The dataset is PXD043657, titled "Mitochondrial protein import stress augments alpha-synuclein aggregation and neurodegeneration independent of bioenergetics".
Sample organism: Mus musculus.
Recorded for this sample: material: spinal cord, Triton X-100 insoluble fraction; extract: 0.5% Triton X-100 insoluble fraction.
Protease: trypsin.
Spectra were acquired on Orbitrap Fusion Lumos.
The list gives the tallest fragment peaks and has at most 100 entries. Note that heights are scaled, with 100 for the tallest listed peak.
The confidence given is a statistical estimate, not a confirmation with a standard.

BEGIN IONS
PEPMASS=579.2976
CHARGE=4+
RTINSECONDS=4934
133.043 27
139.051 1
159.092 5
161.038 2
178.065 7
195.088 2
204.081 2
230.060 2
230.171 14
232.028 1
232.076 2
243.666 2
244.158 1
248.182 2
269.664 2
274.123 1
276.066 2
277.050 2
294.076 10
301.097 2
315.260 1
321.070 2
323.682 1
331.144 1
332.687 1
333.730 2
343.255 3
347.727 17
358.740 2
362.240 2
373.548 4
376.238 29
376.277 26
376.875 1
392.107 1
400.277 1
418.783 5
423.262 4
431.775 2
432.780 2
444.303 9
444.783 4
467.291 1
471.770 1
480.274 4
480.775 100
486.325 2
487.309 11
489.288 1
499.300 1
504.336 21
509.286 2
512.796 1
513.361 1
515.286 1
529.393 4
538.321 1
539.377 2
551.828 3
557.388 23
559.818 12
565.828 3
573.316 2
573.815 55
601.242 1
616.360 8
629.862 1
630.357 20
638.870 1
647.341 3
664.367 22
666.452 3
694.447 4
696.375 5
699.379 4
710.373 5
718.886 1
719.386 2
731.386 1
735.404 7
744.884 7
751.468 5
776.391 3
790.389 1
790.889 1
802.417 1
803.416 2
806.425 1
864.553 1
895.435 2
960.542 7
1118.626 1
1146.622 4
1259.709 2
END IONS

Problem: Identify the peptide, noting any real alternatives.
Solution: (+229.16)-K(+229.16)EEDWIC(+57.02)C(+57.02)AC(+57.02)QK(+229.16)
Confidence: 99%
Close rivals: none close

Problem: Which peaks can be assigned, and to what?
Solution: b4++ (480.775); b5++ (573.815); imm C(cam) (133.043); y1 (376.277); y3 (664.367); y2 (504.336); b6++ (630.357); whole tag (230.171); y2-NH3 (487.309); b4 (960.542); y4 (735.404); b7++ (710.373); imm W (159.092); b5 (1146.622); b3++ (423.262); y3-NH3 (647.341); C(+57.02)A-CO internal (204.081); y5 (895.435); b2++ (358.740); y2-H2O (486.325); C(+57.02)A internal (232.076); C(+57.02)C(+57.02) internal (321.070); b6 (1259.709); IC(+57.02) internal (274.123); y3++ (332.687); y2-NH3++ (244.158); C(+57.02)C(+57.02)A internal (392.107); b8++ iso1 (790.889); a5 (1118.626); b4-H2O++ (471.770); b8++ (790.389)

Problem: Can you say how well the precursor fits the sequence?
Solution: The calculated m/z is 579.2954, so the error is +3.8 ppm.

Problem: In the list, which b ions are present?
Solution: b2, b3, b4, b5, b6, b7 and b8.

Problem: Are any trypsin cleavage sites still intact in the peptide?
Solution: Cleavage did not occur after K1; the total is 1.